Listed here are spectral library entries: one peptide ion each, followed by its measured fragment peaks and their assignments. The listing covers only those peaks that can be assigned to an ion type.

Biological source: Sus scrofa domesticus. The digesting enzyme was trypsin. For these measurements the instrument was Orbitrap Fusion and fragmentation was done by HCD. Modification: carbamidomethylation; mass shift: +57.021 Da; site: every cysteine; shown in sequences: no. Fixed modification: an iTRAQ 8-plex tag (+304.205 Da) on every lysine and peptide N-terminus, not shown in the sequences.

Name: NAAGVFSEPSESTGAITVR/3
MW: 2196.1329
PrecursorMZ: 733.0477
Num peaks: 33
129.103 6 int(GV-CO)
157.097 17 int(GV)
167.082 11 int(PS-H2O)
175.119 40 y1+
185.093 12 int(PS)
189.088 6 int(ST)
199.072 10 int(SE-H2O)
217.081 6 int(SE)
227.103 5 int(EP)
296.124 11 int(SEP-H2O)
314.137 7 int(SEP)
375.235 12 y3+
393.721 16 y8-H2O++
419.250 26 b1+
462.293 8 a2+
488.321 7 y4+
490.288 29 b2+
533.328 6 a3+
561.325 30 b3+
616.379 26 y6+
618.347 100 b4+
717.418 85 b5+
786.447 6 y8-H2O+
804.459 35 y8+
864.483 18 b6+
933.502 30 y9+
951.521 7 b7+
1002.516 5 y10-H2O+
1020.534 28 y10+
1062.554 6 b8-H2O+
1080.557 12 b8+
1099.578 9 y11-H2O+
1117.585 65 y11+
Match probability: 99%

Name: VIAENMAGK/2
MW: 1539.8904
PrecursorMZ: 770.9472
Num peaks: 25
315.130 4 int(AEN)
376.283 20 a1+
404.277 100 b1+
451.313 25 y1+
489.367 5 a2+
508.335 23 y2+
517.360 34 b2+
579.374 16 y3+
588.399 17 b3+
710.418 8 y4+
717.442 13 b4+
762.441 3 prec-NH3++
813.473 2 b5-H2O+
824.454 9 y5+
831.484 21 b5+
934.522 3 a6+
935.495 4 y6-H2O+
936.479 3 y6-NH3+
953.498 7 y6+
962.522 12 b6+
1016.527 2 b7-NH3+
1024.535 15 y7+
1033.559 6 b7+
1090.588 5 b8+
1137.621 20 y8+
Match probability: 99%

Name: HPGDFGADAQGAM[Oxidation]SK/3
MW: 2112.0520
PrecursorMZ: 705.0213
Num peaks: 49
110.072 2 immonium H
129.066 2 int(GA)
155.082 3 int(PG)
159.077 3 int(AD-CO)
186.087 2 int(QG)
187.072 4 int(AD)
200.103 2 int(AQ)
244.093 2 int(GAD)
257.124 3 int(AQG)
260.671 3 y2-H2O++
270.109 21 int(PGD)
298.675 3 b3++
311.196 2 y3-CH4SO++
315.129 2 int(DAQ)
334.188 3 y3-H2O++
343.193 2 y3++
356.188 16 b4++
391.161 4 int(DFGA)
414.272 38 a1+
417.178 4 int(PGDF)
429.722 6 b5++
442.267 100 b1+
451.313 20 y1+
458.233 18 b6++
462.253 3 y6-H2O++
474.196 6 int(PGDFG)
493.752 9 b7++
520.335 5 y2-H2O+
538.346 30 y2+
542.259 2 b8-H2O++
551.265 46 b8++
586.785 9 b9++
621.383 15 y3-CH4SO+
650.811 3 b10++
670.810 3 b11-NH3++
679.324 5 b11++
685.384 9 y3+
692.422 7 y4-CH4SO+
711.366 8 b4+
749.444 21 y5-CH4SO+
756.422 3 y4+
813.441 12 y5+
858.440 3 b5+
877.504 2 y6-CH4SO+
915.460 3 b6+
948.535 2 y7-CH4SO+
986.494 3 b7+
1101.524 9 b8+
1172.557 6 b9+
Match probability: 99%

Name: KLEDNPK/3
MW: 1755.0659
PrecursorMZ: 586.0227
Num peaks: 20
274.686 18 y2++
305.207 58 tag ion
369.255 100 b1++
425.798 25 b2++
433.304 12 y1-H2O+
451.313 90 y1+
490.319 29 b3++
547.832 70 b4++
548.366 92 y2+
580.351 8 prec-NH3+++
596.342 10 b5-NH3++
604.855 46 b5++
653.378 7 b6++
662.405 28 y3+
737.506 24 b1+
777.436 12 y4+
906.487 9 y5+
1019.563 13 y6+
1094.656 11 b4+
1208.707 10 b5+
Match probability: 99%

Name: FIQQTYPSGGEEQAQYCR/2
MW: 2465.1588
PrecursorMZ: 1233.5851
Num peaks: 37
136.075 3 immonium Y
158.092 2 y1-NH3+
175.119 9 y1+
318.122 5 y2-NH3+
335.150 4 y2+
424.280 24 a1+
452.276 100 b1+
481.188 2 y3-NH3+
498.215 6 y3+
537.366 9 a2+
565.360 31 b2+
626.277 5 y4+
665.425 6 a3+
691.299 3 y12++
693.417 22 b3+
697.314 5 y5+
793.486 6 a4+
821.475 16 b4+
825.372 11 y6+
894.528 5 a5+
904.516 10 b5-H2O+
922.528 15 b5+
954.406 8 y7+
1067.574 6 b6-H2O+
1085.587 11 b6+
1140.462 4 y9+
1197.494 6 y10+
1224.571 3 prec-H2O++
1225.069 7 prec-NH3++
1284.516 3 y11+
1364.540 5 y12-NH3+
1381.578 39 y12+
1544.649 10 y13+
1645.682 8 y14+
1756.710 4 y15-NH3+
1884.774 2 y16-NH3+
1901.822 4 y16+
Match probability: 99%

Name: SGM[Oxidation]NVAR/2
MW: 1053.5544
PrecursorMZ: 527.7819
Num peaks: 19
112.087 2 immonium R-NH3
158.093 7 y1-NH3+
175.119 33 y1+
229.130 7 y2-NH3+
230.138 3 y4++
246.156 5 y2+
328.199 2 y3-NH3+
345.225 3 y3+
442.241 4 y4-NH3+
459.268 8 y4+
495.783 100 prec-CH4SO++
518.781 1 prec-H2O++
542.306 3 y5-CH4SO+
596.297 3 b3+
599.326 10 y6-CH4SO+
663.324 2 y6+
710.339 5 b4+
745.410 6 b5-CH4SO+
809.413 2 b5+
Match probability: 99%